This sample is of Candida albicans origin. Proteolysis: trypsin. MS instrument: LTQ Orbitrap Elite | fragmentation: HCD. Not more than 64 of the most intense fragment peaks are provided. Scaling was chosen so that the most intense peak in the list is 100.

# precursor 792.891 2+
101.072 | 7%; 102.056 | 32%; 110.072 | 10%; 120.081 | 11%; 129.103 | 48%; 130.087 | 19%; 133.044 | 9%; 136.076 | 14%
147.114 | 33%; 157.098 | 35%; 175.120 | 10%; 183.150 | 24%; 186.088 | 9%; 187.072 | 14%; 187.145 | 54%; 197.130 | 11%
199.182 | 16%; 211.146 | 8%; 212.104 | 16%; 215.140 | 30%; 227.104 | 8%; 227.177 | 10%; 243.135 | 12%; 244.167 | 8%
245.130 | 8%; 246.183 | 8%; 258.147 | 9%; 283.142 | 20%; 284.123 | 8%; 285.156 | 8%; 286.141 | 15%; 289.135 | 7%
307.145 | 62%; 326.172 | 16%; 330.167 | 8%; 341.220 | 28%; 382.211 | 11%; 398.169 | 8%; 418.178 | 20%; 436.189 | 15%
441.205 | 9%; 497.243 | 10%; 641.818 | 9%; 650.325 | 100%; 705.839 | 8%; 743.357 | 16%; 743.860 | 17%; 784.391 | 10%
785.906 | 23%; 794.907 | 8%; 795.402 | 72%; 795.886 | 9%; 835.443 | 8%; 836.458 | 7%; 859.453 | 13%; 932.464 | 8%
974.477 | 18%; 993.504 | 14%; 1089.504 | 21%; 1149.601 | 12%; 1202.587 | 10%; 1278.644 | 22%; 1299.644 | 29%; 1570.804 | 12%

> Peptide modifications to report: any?
Yes, specifically carbamidomethylation on C13.

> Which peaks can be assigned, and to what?
147.114 = y_1; 307.145 = y_2; 436.189 = y_3; 859.453 = y_7; 974.477 = y_8; 1089.504 = y_9; 1202.587 = y_10; 1299.644 = y_11; 650.325 = y_11++; 743.357 = y_13++; 157.098 = b_2; 286.141 = b_3; 1149.601 = b_11; 1278.644 = b_12; 130.087 = y_1-NH3; 289.135 = y_2-H2O; 418.178 = y_3-H2O; 641.818 = y_11-NH3++; 705.839 = y_12-H2O++; 129.103 = a_2; 258.147 = a_3; 183.150 = internal PI-CO; 187.072 = internal GE; 211.146 = internal PI; 215.140 = internal IE-CO; 227.104 = internal EP; 243.135 = internal IE; 284.123 = internal GEP; 326.172 = internal PID; 102.056 = imm. E; 133.044 = imm. C(cam); 743.860 = y_13++ isotope

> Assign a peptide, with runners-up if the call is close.
VGEPIDDRGPIEC[+57.0215]K (prob. 0.99)

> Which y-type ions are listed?
y1, y2, y3, y7, y8, y9, y10, y11 and y13.

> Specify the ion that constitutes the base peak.
At m/z 650.325: y_11++, corresponding to the last 11 residues (PIDDRGPIECK), charge 2+.

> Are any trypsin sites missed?
Uncut after R8; total 1.

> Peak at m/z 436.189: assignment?
Peak m/z 436.189 -> y_3: the last 3 residues (ECK), charge 1+.